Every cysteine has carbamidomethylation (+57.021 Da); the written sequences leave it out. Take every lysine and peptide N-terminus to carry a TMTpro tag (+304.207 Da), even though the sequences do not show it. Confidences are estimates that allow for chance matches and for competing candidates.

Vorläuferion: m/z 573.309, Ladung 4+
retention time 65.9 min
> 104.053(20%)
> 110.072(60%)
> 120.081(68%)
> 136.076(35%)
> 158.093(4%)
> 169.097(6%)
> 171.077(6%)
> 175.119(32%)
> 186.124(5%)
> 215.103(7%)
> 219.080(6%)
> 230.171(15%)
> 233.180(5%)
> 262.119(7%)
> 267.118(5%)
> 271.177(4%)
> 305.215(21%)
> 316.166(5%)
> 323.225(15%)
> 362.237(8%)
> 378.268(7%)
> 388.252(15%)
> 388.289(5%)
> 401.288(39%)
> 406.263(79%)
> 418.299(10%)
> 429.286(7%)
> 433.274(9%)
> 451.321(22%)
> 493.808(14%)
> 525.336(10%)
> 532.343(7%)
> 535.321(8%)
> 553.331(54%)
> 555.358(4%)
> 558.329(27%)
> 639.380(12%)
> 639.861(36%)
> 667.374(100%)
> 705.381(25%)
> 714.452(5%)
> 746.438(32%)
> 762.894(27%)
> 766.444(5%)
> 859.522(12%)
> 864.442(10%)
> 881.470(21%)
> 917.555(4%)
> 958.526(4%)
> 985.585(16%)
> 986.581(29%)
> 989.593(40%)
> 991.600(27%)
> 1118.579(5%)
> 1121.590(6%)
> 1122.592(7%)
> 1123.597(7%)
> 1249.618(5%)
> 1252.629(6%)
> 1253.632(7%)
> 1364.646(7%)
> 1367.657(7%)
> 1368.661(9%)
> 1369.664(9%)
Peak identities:
451.321 → y(1)
429.286 → y(4)^2+
493.808 → y(5)^2+
558.329 → y(6)^2+
639.861 → y(7)^2+
705.381 → y(8)^2+
762.894 → y(9)^2+
406.263 → b(1)
553.331 → b(2)
667.374 → b(3)
766.444 → b(4)
881.470 → b(5)
535.321 → b(2)-18
864.442 → b(5)-17
378.268 → a(1)
525.336 → a(2)
639.380 → a(3)
215.103 → int(VD)
262.119 → int(FN)
104.053 → Imm-M
110.072 → Imm-H
120.081 → Imm-F
136.076 → Imm-Y
305.215 → intact tag
Call: TFNVDMYEEIHRK, 99%
PTMs: only the fixed ones | Elemental formula: C90[13C]14H162N22[15N]4O29S | Explained intensity: 60% | Backbone bonds with an ion: 10 of 12 | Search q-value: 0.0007 | Protein match: COP9 signalosome complex subunit 1 (GPS1, Q13098) | Residues: 85-97 | Order not fixed by the main ion series: I10-R12
Looks chimeric with: QVVDLIR (2+, m/z 573.86): y(1) 175.119, y(3) 401.288, b(2) 532.343, y(6) 714.452, b(4) 746.438, b(5) 859.522

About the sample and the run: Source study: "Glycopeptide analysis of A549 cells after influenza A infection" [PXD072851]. Host proteins cross-linked to influenza A haemagglutinin were knocked down by siRNA in A549 cells, and the effect on the host proteome and on haemagglutinin glycosylation after infection was measured. Full proteome and glycopeptide-enriched samples were TMT-labelled, pooled and pre-fractionated before LC-MS/MS; these runs are full-proteome fractions of one TMT set. Sample conditions: organism: Homo sapiens; influenza A virus; strain: A549; material: cells; fraction: F13. Digestion enzyme: trypsin. Note that fragmentation was by HCD.